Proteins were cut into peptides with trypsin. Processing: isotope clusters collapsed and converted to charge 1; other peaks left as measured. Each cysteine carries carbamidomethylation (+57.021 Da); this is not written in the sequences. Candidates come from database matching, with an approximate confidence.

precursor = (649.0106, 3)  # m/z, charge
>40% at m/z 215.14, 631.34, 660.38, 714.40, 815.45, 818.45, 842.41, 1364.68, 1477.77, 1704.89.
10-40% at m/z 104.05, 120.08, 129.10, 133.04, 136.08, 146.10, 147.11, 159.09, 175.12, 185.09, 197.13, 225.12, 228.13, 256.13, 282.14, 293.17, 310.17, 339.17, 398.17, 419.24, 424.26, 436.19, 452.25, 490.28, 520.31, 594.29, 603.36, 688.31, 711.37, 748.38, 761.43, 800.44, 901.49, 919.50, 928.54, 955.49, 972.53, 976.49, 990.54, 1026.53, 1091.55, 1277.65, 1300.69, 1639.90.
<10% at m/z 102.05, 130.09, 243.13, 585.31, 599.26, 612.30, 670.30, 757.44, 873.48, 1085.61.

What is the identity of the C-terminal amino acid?
Residue: arginine (R).

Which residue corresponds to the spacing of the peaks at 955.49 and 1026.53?
The gap equals 71.04 and corresponds to alanine (A), which has a residue mass of 71.04.

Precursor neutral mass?
1944.010 Da; that is (m/z − 1.00728) times 3.

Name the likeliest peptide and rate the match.
DPNATIVMLATGTGIAPFR
Certainty: high

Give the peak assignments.
* 104.05 = imm(M)
* 120.08 = imm(F)
* 175.12 = y1
* 185.09 = a2
* 398.17 = b4
* 419.24 = y3
* 490.28 = y4
* 594.29 = b6-H2O
* 603.36 = y5
* 612.30 = b6
* 660.38 = y6
* 711.37 = b7
* 761.43 = y7
* 800.44 = y8-H2O
* 818.45 = y8
* 842.41 = b8
* 901.49 = y9-H2O
* 919.50 = y9
* 955.49 = b9
* 972.53 = y10-H2O
* 990.54 = y10
* 1026.53 = b10
* 1085.61 = y11-H2O

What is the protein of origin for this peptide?
ferredoxin--NADP(+) reductase (A0A481NUV9), residues 208 to 226.

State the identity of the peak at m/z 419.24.
The peak at m/z 419.24 belongs to y3, i.e. the last 3 residues (PFR), charge 1+.

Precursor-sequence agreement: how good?
With a calculated m/z of 649.0119, the error comes to -2.0 ppm.